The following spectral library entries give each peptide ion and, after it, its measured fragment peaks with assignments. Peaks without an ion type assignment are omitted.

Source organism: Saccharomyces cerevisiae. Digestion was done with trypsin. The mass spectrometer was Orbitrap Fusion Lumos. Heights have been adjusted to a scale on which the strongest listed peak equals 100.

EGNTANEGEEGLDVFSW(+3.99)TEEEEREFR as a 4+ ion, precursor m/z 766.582
175.1187 = 5 = y1; 187.0711 = 5 = b2; 229.1180 = 2 = internal LD; 244.0926 = 3 = internal NE; 283.1034 = 4 = b3-H2O; 286.1395 = 4 = internal GLD; 298.1031 = 3 = internal EGE-H2O; 301.1141 = 3 = b3
316.1138 = 3 = internal EGE; 322.1872 = 13 = y2; 384.1513 = 6 = b4-H2O; 402.1619 = 3 = b4; 415.1821 = 2 = internal EGLD; 455.1884 = 6 = b5-H2O; 473.1989 = 3 = b5; 497.7329 = 3 = y7^2
570.2153 = 4 = b6-NH3; 587.2419 = 4 = b6; 607.3311 = 3 = y4; 612.7778 = 7 = y9^2; 698.2736 = 7 = b7-H2O; 699.2584 = 5 = b7-NH3; 699.3022 = 6 = y10-NH3^2; 707.8150 = 10 = y10^2
716.2844 = 4 = b7; 736.3736 = 2 = y5; 742.3259 = 3 = y11-H2O^2; 751.3309 = 49 = y11^2; 815.8597 = 4 = y12-H2O^2; 816.3602 = 5 = y12-H2O^2 isotope; 824.8651 = 100 = y12^2; 874.3993 = 38 = y13^2
884.3380 = 2 = b9-H2O; 885.3228 = 4 = b9-NH3; 902.3479 = 6 = b9; 922.9075 = 3 = y14-H2O^2; 923.4057 = 5 = y14-NH3^2; 931.9126 = 75 = y14^2; 977.4322 = 2 = y7-NH3; 988.4547 = 10 = y15^2
1007.9597 = 3 = y16-H2O^2; 1016.9651 = 30 = y16^2; 1070.4009 = 3 = b11-H2O; 1071.3892 = 4 = b11-NH3; 1072.4807 = 4 = y17-H2O^2; 1072.9819 = 6 = y17-NH3^2; 1081.4862 = 14 = y17^2; 1088.4116 = 9 = b11
1106.4752 = 3 = y8-NH3; 1146.0082 = 3 = y18^2; 1174.5170 = 5 = y19^2; 1207.5219 = 4 = y9-NH3; 1316.5225 = 8 = b13; 1484.6271 = 3 = y11-NH3
Probability correct: 90%